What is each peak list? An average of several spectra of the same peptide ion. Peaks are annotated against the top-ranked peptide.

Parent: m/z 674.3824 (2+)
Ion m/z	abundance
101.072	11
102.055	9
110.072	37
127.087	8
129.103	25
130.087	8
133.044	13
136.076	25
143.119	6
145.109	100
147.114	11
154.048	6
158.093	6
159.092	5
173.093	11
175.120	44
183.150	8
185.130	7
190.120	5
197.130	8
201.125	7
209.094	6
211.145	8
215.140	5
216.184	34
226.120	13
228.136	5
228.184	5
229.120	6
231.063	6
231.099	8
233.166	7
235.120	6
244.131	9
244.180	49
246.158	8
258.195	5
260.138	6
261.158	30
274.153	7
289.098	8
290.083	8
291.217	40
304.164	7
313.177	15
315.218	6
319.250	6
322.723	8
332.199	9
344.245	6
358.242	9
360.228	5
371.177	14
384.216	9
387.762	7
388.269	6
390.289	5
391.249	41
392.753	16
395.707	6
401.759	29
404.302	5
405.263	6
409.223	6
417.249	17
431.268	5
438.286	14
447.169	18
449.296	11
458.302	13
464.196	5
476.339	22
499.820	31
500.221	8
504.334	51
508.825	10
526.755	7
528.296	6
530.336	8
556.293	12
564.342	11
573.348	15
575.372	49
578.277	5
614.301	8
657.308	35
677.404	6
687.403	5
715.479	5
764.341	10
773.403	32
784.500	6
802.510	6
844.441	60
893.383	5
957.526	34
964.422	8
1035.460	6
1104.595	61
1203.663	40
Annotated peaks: [(102.055, "immonium E"), (133.044, "immonium C(cam)"), (145.109, "tag ion"), (158.093, "y1-NH3"), (175.120, "y1"), (216.184, "a1"), (244.180, "b1"), (304.164, "y2"), (332.199, "int(FLA)"), (371.177, "int(PLC[Carbamidomethyl])"), (391.249, "b2"), (431.268, "int(FLAV)"), (447.169, "y3-NH3"), (464.196, "y3"), (476.339, "a3"), (500.221, "int(PLC[Carbamidomethyl]E)"), (504.334, "b3"), (575.372, "b4"), (657.308, "y5-NH3"), (773.403, "y6"), (844.441, "y7"), (957.526, "y8"), (1104.595, "y9")]
Best candidate: [iTRAQ4plex]-VFLAVPLC[Carbamidomethyl]ER [secure]
Elemental formula: C59[13C]3H102N15[15N]O15S; Calculated monoisotopic mass: 1346.7502 Da; Explained intensity: 47%; Order not shown by the fragments: V5-L7

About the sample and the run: The sample analysed here came from Plasmodium falciparum. Fragmented using HCD.